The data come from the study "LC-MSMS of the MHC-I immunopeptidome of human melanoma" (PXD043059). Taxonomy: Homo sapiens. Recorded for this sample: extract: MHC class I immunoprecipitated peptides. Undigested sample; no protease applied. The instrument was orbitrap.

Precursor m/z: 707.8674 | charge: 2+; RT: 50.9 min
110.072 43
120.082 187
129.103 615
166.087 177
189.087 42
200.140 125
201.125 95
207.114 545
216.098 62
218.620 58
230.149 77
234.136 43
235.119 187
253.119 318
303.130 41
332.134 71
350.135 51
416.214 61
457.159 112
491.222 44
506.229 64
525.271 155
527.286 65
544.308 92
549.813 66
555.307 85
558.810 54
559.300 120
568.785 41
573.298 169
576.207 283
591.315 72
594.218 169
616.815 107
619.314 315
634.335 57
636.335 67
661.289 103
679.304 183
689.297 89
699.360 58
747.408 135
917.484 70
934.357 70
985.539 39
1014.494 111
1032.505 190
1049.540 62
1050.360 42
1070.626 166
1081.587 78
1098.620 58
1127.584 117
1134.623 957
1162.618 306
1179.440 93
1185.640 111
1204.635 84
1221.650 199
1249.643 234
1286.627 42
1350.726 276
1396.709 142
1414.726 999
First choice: KTM(ox)ELKSTNISF
Chance of being right: 0.99
Not ruled out: nothing close
Molecular formula: C61H103N15O21S; Monoisotopic mass: 1413.7174 Da; Bond coverage: 8 of 11; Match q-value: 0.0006; From protein: PRELI domain containing protein 3B (PRELID3B, Q9Y3B1); Protein positions: 89-100; Observed mass: 1413.720 Da
Interpreted peaks: 120.082 = F immonium; 166.087 = y1; 230.149 = b2; 253.119 = y2; 303.130 = int. STN; 416.214 = int. STNI; 491.222 = int. TM(ox)EL; 506.229 = b4; 525.271 = b9^2; 573.298 = b10-17^2; 591.315 = a5; 616.815 = b11-17^2; 619.314 = b5; 699.360 = precursor-17^2; 747.408 = b6; 917.484 = b8-18; 985.539 = b9-64; 1032.505 = b9-17; 1049.540 = b9; 1098.620 = b10-64; 1134.623 = a10; 1162.618 = b10; 1221.650 = a11; 1249.643 = b11; 1286.627 = y11; 1414.726 = precursor